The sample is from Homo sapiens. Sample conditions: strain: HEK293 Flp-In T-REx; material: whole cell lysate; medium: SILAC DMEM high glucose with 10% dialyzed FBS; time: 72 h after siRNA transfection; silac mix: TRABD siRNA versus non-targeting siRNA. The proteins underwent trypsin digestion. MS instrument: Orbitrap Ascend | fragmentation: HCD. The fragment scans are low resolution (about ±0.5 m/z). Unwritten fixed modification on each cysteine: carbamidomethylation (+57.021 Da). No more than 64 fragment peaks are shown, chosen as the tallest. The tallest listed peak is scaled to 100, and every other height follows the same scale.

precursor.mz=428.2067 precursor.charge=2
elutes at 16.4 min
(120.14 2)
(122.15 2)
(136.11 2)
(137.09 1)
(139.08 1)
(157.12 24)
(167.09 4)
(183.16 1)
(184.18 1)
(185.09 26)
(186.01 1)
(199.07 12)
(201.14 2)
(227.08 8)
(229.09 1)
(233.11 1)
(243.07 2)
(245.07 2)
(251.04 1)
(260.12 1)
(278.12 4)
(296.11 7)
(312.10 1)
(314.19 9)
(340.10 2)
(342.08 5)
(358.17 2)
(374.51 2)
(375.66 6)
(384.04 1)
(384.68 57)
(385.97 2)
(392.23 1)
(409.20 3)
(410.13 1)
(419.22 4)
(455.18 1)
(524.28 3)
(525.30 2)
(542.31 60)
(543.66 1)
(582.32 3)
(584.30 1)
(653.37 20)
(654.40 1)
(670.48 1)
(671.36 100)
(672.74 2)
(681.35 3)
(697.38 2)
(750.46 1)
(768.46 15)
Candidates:
#1 SPEDLER[Label:13C(6)15N(4)] 0.99
Modifications: a heavy SILAC label on R7 | Chemical formula: C28[13C]6H56N6[15N]4O15 | Monoisotopic mass: 854.4009 Da | Backbone bonds with an ion: 3 of 6 | Measured neutral mass: 854.399 Da | Order not shown by the fragments: D4-R7
Ion assignments: 157.12 is a2 | 167.09 is b2-H2O | 185.09 is b2 or y1 | 296.11 is b3-H2O | 314.19 is b3 or y2 | 384.68 is y6++ | 409.20 is y3-H2O | 419.22 is parent-H2O++ | 542.31 is y4 | 653.37 is y5-H2O or b6-H2O | 671.36 is y5 | 768.46 is y6